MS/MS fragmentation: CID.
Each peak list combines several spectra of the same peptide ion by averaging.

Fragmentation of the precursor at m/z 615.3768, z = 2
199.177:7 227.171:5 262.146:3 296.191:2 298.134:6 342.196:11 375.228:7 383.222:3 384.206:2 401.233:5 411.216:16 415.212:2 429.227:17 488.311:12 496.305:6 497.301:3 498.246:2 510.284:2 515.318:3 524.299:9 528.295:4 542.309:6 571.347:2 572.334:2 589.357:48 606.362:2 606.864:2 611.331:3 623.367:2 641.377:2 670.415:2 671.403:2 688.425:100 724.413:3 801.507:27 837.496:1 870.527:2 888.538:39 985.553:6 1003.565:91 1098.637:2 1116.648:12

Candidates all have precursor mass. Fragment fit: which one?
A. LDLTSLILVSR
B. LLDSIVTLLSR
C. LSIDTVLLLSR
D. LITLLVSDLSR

LLDSIVTLLSR, listed as B. b and y ions that find a matching peak: 4 for A, 14 for B, 7 for C and 5 for D.

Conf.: 0.99
Peaks accounted for:
- 199.177: a2
- 227.171: b2
- 262.146: y2
- 342.196: b3
- 375.228: y3
- 401.233: a4
- 411.216: b4-H2O
- 415.212: internal DSIV
- 429.227: b4
- 488.311: y4
- 524.299: b5-H2O
- 542.309: b5
- 571.347: y5-H2O
- 572.334: y5-NH3
- 589.357: y5
- 606.362: precursor-H2O^2
- 606.864: precursor-H2O^2+i
- 623.367: b6-H2O
- 641.377: b6
- 670.415: y6-H2O
- 671.403: y6-NH3
- 688.425: y6
- 724.413: b7-H2O
- 801.507: y7
- 837.496: b8-H2O
- 870.527: y8-H2O
- 888.538: y8
- 985.553: y9-H2O
- 1003.565: y9
- 1098.637: y10-H2O
- 1116.648: y10